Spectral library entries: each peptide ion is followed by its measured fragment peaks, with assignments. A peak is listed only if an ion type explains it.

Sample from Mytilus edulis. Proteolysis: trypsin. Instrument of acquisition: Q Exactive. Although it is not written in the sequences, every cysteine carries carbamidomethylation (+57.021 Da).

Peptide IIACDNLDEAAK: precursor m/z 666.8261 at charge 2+
129.1022 / 10 (y1-H2O), 130.0860 / 8 (y1-NH3), 133.0425 / 7 (immonium C(cam)), 147.1124 / 12 (y1), 157.1329 / 2 (int. IA-CO), 185.1278 / 2 (int. IA), 199.1800 / 100 (a2), 200.1387 / 2 (y2-H2O), 201.0864 / 4 (int. EA), 201.1226 / 2 (y2-NH3),
204.0793 / 2 (int. AC-CO), 218.1491 / 6 (y2), 227.1749 / 36 (b2), 228.1340 / 5 (int. NL), 230.0766 / 2 (int. DN), 232.0740 / 9 (int. AC), 276.0634 / 4 (int. CD), 289.1862 / 9 (y3), 298.2116 / 4 (b3), 316.1140 / 5 (int. DEA),
343.1580 / 2 (int. DNL), 387.1519 / 2 (int. DEAA), 390.1053 / 6 (int. CDN), 400.2191 / 4 (y4-H2O), 418.2289 / 16 (y4), 518.2240 / 2 (y9++), 533.2551 / 16 (y5), 646.3448 / 9 (y6), 760.3836 / 19 (y7), 875.4101 / 25 (y8),
1035.4406 / 26 (y9), 1088.4707 / 4 (y10-H2O), 1106.4762 / 80 (y10), 1219.5654 / 9 (y11)
Confidence: 0.99

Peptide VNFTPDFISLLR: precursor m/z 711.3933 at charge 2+
120.0807 / 16 (immonium F), 158.0922 / 1 (y1-NH3), 175.1189 / 10 (y1), 185.0917 / 2 (int. PD-CO), 186.1240 / 4 (a2), 197.0920 / 10 (b2-NH3), 201.1230 / 3 (int. IS), 213.0864 / 6 (int. PD), 214.1184 / 46 (b2), 221.1284 / 5 (int. FT-CO),
234.1241 / 3 (int. NF-CO), 249.1229 / 5 (int. FT), 262.1180 / 4 (int. NF), 288.2026 / 2 (y2), 344.1588 / 2 (b3-NH3), 345.1559 / 2 (int. NFT-H2O), 360.1556 / 7 (int. PDF), 361.1876 / 11 (b3), 363.1659 / 4 (int. NFT), 462.2336 / 2 (b4),
473.2414 / 2 (int. PDFI), 480.7791 / 6 (y8++), 488.3189 / 8 (y4), 531.3038 / 2 (y9++), 560.2709 / 1 (int. PDFIS), 601.4022 / 6 (y5), 748.4705 / 28 (y6), 846.4758 / 1 (y7-NH3), 863.4960 / 10 (y7), 942.5356 / 2 (y8-H2O),
943.5289 / 2 (y8-NH3), 960.5504 / 100 (y8), 1061.5979 / 17 (y9), 1190.6610 / 2 (y10-H2O), 1208.6666 / 19 (y10), 1322.7018 / 2 (y11)
Confidence: 0.99

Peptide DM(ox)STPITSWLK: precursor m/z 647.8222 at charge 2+
129.1020 / 8 (y1-H2O), 130.0858 / 8 (y1-NH3), 147.1122 / 16 (y1), 159.0912 / 10 (immonium W), 183.1486 / 13 (int. PI-CO), 199.0705 / 15 (b2-CH4SO), 211.1433 / 8 (int. PI), 235.0730 / 3 (a2), 245.0579 / 4 (b2-H2O), 260.1955 / 11 (y2),
263.0686 / 55 (b2), 274.1176 / 6 (int. SW), 286.1027 / 7 (b3-CH4SO), 294.1790 / 8 (int. TPI-H2O), 312.1907 / 12 (int. TPI), 332.0895 / 18 (b3-H2O), 350.0999 / 9 (b3), 357.1541 / 7 (int. TSW-H2O), 375.1646 / 7 (int. TSW), 399.2216 / 9 (int. STPI),
422.7495 / 8 (y7++), 433.1372 / 16 (b4-H2O), 446.2740 / 14 (y3), 488.2480 / 4 (int. ITSW), 533.3073 / 14 (y4), 585.2995 / 9 (int. PITSW), 634.3535 / 24 (y5), 698.3835 / 6 (int. PITSWL), 747.4334 / 7 (y6), 826.4778 / 4 (y7-H2O),
844.4896 / 100 (y7), 945.5383 / 13 (y8), 1014.5532 / 5 (y9-H2O), 1032.5707 / 31 (y9)
Confidence: 0.99

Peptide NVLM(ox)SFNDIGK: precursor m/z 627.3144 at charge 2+
87.0556 / 8 (a1), 88.0395 / 10 (immonium D), 120.0807 / 50 (immonium F), 129.1022 / 48 (y1-H2O), 130.0863 / 16 (y1-NH3), 147.1124 / 22 (y1), 186.1234 / 100 (a2), 187.1064 / 4 (y2-NH3), 201.1231 / 11 (int. DI-CO), 204.1342 / 26 (y2),
214.1187 / 33 (b2), 229.1169 / 4 (int. DI), 261.1255 / 10 (int. LM(ox)), 317.2179 / 10 (y3), 327.2018 / 12 (b3), 432.2439 / 9 (y4), 464.1755 / 4 (int. SFND), 546.2880 / 8 (y5), 693.3510 / 8 (y6), 780.3904 / 30 (y7),
863.4224 / 19 (y8-CH4SO), 927.4183 / 14 (y8), 1040.5042 / 11 (y9)
Confidence: 0.99

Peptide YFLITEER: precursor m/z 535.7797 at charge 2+
84.0445 / 8 (immonium E-H2O), 86.0966 / 84 (immonium L/I), 102.0549 / 7 (immonium E), 112.0869 / 2 (immonium R-NH3), 120.0806 / 73 (immonium F), 136.0754 / 100 (immonium Y), 158.0919 / 4 (y1-NH3), 175.1185 / 28 (y1), 187.1438 / 12 (int. IT-CO), 199.1799 / 20 (int. LI-CO),
215.1385 / 5 (int. IT), 227.1752 / 10 (int. LI), 231.0972 / 6 (int. TE), 233.1641 / 5 (int. FL-CO), 261.1588 / 2 (int. FL), 283.1430 / 65 (a2), 287.1354 / 4 (y2-NH3), 304.1603 / 18 (y2), 311.1382 / 33 (b2), 424.2210 / 4 (b3),
433.2050 / 4 (y3), 517.2271 / 2 (y4-NH3), 647.3339 / 42 (y5), 760.4180 / 69 (y6)
Confidence: 0.99

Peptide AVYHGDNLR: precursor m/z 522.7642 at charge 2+
86.0967 / 21 (immonium L/I), 87.0555 / 8 (immonium N), 110.0713 / 74 (immonium H), 112.0865 / 2 (immonium R-NH3), 136.0756 / 54 (immonium Y), 143.1176 / 48 (a2), 158.0918 / 7 (y1-NH3), 171.1128 / 18 (b2), 175.1187 / 23 (y1), 200.1386 / 3 (int. NL-CO),
228.1333 / 2 (int. NL), 273.1334 / 13 (int. YH-CO), 287.0958 / 2 (int. GDN), 288.2025 / 3 (y2), 301.1290 / 25 (int. YH), 310.1126 / 2 (int. HGD), 356.1793 / 95 (y6++), 385.2175 / 2 (y3-NH3), 402.2447 / 22 (y3), 437.7118 / 24 (y7++),
487.2451 / 3 (y8++), 517.2696 / 8 (y4), 574.2930 / 100 (y5), 694.3232 / 6 (y6-NH3), 711.3505 / 52 (y6), 857.3917 / 2 (y7-NH3), 874.4156 / 34 (y7)
Confidence: 0.99